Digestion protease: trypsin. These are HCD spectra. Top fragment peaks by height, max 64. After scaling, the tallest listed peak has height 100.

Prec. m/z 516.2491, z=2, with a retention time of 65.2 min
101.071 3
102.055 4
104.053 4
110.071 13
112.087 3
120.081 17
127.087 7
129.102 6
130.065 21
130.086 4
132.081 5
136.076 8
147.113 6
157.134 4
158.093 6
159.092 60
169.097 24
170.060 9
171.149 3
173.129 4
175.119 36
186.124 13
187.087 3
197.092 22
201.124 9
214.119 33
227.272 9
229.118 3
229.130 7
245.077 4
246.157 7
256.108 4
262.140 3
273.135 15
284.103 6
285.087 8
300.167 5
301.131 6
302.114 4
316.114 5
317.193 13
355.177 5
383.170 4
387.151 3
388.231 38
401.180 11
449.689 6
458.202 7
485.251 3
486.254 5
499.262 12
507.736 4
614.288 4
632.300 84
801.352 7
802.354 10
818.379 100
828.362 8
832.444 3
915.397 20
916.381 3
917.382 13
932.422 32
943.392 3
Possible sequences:
* VNWDEAAAR (0.99)
Calculated monoisotopic mass: 1030.4832 Da | Precursor error: +0.4 ppm | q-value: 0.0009 | Precursor neutral mass: 1030.484 Da
Assigned peaks:
102.055  imm(E)
112.087  imm(R-NH3)
158.093  y(1)-NH3
159.092  imm(W)
175.119  y(1)
186.124  a(2)
197.092  b(2)-NH3
214.119  b(2)
229.130  y(2)-NH3
245.077  internal DE
246.157  y(2)
273.135  internal NW-CO
300.167  y(3)-NH3
301.131  internal NW
302.114  internal WD
316.114  internal DEA
317.193  y(3)
383.170  b(3)-NH3
387.151  internal DEAA
388.231  y(4)
401.180  y(7)-NH3++
458.202  y(8)-NH3++
499.262  y(5)-H2O
507.736  p-NH3++
614.288  y(6)-H2O
632.300  y(6)
801.352  y(7)-NH3
818.379  y(7)
915.397  y(8)-NH3
932.422  y(8)